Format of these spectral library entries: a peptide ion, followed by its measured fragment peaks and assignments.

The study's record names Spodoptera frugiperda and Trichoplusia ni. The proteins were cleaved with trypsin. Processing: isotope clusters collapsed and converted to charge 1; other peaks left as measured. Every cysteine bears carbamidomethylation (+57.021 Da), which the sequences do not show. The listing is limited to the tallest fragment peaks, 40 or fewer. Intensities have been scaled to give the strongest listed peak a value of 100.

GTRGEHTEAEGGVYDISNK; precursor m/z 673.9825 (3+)
<peaks>
129.102, 23.4 y1-18
147.113, 16.2 y1
169.134, 7.9
209.141, 8.6
288.171, 9.6
305.657, 20.2
331.172, 20.9
348.186, 18.6 y3
361.174, 16.9 b7-18(2+)
461.275, 9.4 y4
477.288, 18.0
510.296, 18.0
576.297, 8.7 y5
627.314, 7.0
638.302, 51.1 b6
668.316, 21.8 prec-17(3+)
689.338, 100.0
739.352, 35.3 b7
739.364, 28.8 y6
771.344, 7.7 b15-18(2+)
780.338, 18.2 b15(2+)
780.850, 17.5
802.422, 30.3
850.380, 34.4 b8-18
853.389, 13.7 y16(2+)
868.391, 60.1 b8
873.458, 41.3
873.466, 15.7
921.419, 10.4 b9-18
929.931, 8.0
939.430, 27.2 b9
952.473, 30.2 y9
953.574, 31.2
1068.473, 32.5 b10
1081.524, 16.0 y10
1125.501, 22.9 b11
1149.686, 24.0
1152.558, 27.9 y11
1182.516, 45.2 b12
1281.579, 21.0 b13
</peaks>
Match probability: 99%

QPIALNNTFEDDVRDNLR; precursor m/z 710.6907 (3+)
<peaks>
120.081, 9.1 immonium F
147.113, 4.6
147.422, 3.6
175.119, 11.4 y1
178.211, 5.6
183.149, 11.0 PI-28 internal
185.129, 8.6 IA internal
208.109, 11.4 b2-18
211.144, 9.4 PI internal
230.113, 20.4
294.181, 12.1
313.186, 4.4
365.218, 3.9
393.216, 4.9 b4-17
402.246, 3.9 y3
428.220, 4.2
444.242, 5.1 y7(2+)
499.259, 4.0 y4-18
598.321, 8.0
612.339, 4.7
690.342, 3.5
705.699, 4.3
735.352, 3.6
747.857, 4.1
772.442, 34.7 y6
958.991, 3.8
1020.455, 4.0
1029.024, 4.4
1032.447, 4.6
1152.580, 11.7
1153.562, 8.5
1340.610, 7.9 b12-18
1362.708, 14.3
1420.700, 17.0
1590.724, 13.0 y13-17
1607.744, 68.6 y13
1720.827, 39.4 y14
1791.874, 39.6 y15
1904.951, 46.7 y16
2112.046, 100.0
</peaks>
Match probability: 99%